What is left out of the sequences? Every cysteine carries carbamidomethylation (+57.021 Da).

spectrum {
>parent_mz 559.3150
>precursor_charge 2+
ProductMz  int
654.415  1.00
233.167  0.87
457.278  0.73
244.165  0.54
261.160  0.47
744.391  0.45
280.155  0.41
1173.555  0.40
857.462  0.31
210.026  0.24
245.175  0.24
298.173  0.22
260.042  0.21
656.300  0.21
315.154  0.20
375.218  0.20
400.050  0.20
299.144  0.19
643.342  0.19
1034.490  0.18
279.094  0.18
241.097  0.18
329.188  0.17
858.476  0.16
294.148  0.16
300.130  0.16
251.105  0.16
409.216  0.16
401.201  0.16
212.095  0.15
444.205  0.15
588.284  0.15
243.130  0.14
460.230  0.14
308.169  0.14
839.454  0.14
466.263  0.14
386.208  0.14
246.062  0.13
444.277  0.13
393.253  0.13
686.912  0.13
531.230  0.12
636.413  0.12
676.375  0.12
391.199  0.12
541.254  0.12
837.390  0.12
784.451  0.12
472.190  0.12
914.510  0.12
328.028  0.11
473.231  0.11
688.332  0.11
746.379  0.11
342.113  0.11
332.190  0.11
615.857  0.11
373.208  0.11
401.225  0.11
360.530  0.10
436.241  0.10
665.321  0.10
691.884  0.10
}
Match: FIITGEPGVGK
Estimated confidence: 99%
Modified residues: none
Elemental formula: C52H84N12O15
Matched intensity: 24%
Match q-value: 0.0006
From protein: Small ribosomal subunit protein mS29 (RSM23, Q01163)
Location: 146-156
Precursor neutral mass: 1116.615 Da
Order taken from the database: F1-I2, G5-E6, P7-V9, G10-K11
Identified fragments: 233.17: a2, 261.16: b2, 401.20: internal-ITGE, 457.28: y5, 643.34: y7, 744.39: y8, 839.45: y9-H2O, 914.51: b9

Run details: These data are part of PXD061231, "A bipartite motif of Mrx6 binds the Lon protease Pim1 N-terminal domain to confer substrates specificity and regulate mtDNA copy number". Sample: Saccharomyces cerevisiae. Recorded for this sample: material: mitochondria. The digestion used trypsin. Run on impact II. Fragment peaks have been charge-reduced to 1+ wherever their charge could be determined.